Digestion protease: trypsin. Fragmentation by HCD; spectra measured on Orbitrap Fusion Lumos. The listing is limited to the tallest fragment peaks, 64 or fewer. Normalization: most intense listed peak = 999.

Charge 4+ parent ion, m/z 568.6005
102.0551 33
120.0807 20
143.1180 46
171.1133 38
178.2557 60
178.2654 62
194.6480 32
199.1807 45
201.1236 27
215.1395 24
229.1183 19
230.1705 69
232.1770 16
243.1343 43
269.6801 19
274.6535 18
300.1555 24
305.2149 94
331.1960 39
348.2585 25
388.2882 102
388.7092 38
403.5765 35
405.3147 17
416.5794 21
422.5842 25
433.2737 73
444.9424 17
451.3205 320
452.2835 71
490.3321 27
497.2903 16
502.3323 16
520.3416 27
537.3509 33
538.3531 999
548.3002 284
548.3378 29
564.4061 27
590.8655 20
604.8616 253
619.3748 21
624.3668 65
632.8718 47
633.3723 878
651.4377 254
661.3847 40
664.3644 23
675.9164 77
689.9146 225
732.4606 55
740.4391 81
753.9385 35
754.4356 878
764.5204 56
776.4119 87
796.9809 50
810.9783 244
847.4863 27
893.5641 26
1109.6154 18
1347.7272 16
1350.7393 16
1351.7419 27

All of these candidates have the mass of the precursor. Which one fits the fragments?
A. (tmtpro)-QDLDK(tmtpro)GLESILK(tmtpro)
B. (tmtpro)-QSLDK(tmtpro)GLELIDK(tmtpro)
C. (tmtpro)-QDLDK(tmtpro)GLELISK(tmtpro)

The peptide is (tmtpro)-QDLDK(tmtpro)GLELISK(tmtpro) (C).

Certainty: secure
Fragment annotation:
451.3205,y1
538.3531,y2
269.6801,y2^2
651.4377,y3
764.5204,y4
893.5641,y5
433.2737,b1
548.3002,b2
661.3847,b3
776.4119,b4
604.8616,b5^2
633.3723,b6^2
689.9146,b7^2
754.4356,b8^2
810.9783,b9^2
520.3416,y2-18
624.3668,b6-18^2
143.1180,int GL-28
171.1133,int GL
201.1236,int IS
215.1395,int LE-28
229.1183,int DL
243.1343,int LE
300.1555,int GLE
490.3321,int K(tmtpro)G
548.3378,int DK(tmtpro)
732.4606,int K(tmtpro)GLE
102.0551,immonium E
305.2149,tag ion